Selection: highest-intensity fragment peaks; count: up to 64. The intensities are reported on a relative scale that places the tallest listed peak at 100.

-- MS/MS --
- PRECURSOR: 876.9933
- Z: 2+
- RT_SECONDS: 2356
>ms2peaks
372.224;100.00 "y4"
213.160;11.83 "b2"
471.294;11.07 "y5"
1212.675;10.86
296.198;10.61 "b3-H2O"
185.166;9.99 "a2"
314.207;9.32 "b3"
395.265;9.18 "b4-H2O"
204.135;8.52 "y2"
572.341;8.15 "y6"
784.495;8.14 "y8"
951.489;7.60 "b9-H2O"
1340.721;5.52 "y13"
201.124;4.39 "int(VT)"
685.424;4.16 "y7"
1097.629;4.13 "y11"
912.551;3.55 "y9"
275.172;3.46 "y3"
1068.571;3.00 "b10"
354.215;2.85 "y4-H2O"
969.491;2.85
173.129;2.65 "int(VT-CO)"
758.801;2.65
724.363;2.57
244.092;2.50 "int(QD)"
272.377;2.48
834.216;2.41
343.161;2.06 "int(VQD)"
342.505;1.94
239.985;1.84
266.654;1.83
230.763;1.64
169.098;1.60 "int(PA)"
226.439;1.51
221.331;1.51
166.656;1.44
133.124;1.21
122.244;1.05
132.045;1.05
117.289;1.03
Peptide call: IVTVQDGQQVLTVPAGK
Est. probability: 99%
Could also be: none close
Calculated mass: 1751.9781 Da
Precursor error: -3.5 ppm
Intensity explained: 85%
Backbone bonds with an ion: 12 of 16
Source protein: GA-binding protein subunit beta-2 (GABPB2, Q8TAK5)
Location: 299-315
Measured neutral mass: 1751.972 Da

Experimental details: Sample origin: Homo sapiens. The data were collected using HCD fragmentation.